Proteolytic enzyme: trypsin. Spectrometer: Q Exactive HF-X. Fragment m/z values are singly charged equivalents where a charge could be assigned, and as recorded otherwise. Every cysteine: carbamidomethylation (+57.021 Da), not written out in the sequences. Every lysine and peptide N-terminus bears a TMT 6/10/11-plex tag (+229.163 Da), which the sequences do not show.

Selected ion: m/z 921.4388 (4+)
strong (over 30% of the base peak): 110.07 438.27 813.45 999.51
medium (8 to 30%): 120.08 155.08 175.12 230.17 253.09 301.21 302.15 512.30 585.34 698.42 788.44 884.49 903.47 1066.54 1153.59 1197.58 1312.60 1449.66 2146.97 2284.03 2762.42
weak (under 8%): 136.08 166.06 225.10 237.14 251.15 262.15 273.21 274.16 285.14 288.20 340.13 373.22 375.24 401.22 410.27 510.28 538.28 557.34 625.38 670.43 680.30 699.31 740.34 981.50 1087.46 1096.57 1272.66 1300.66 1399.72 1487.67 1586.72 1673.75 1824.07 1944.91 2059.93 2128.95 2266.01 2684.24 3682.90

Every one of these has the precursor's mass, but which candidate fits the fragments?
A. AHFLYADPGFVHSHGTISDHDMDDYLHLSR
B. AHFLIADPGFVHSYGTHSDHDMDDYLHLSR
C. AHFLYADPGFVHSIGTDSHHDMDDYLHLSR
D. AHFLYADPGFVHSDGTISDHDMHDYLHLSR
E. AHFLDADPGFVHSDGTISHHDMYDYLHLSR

E fits best.

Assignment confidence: 0.99
Fragment ions:
mz,ion
110.07,H immonium
120.08,F immonium
136.08,Y immonium
155.08,int(PG)
175.12,y1
225.10,int(HS)
230.17,tag ion
237.14,int(VH)
251.15,int(LH)
253.09,int(HD)
262.15,y2
273.21,a1
285.14,int(HF)
301.21,b1
302.15,int(PGF)
340.13,int(HSD)
375.24,y3
401.22,int(PGFV)
410.27,a2
438.27,b2
512.30,y4
538.28,int(PGFVH)
557.34,a3
585.34,b3
625.38,y5
670.43,a4
698.42,b4
788.44,y6
813.45,b5
884.49,b6
903.47,y7
981.50,b7-18
999.51,b7
1066.54,y8
1096.57,b8
1153.59,b9
1197.58,y9
1272.66,a10
1300.66,b10
1312.60,y10
1399.72,b11
1449.66,y11
1586.72,y12
1673.75,y13
1944.91,y16
2059.93,y17
2128.95,y18-18
2146.97,y18
2266.01,y19-18
2284.03,y19
2684.24,y23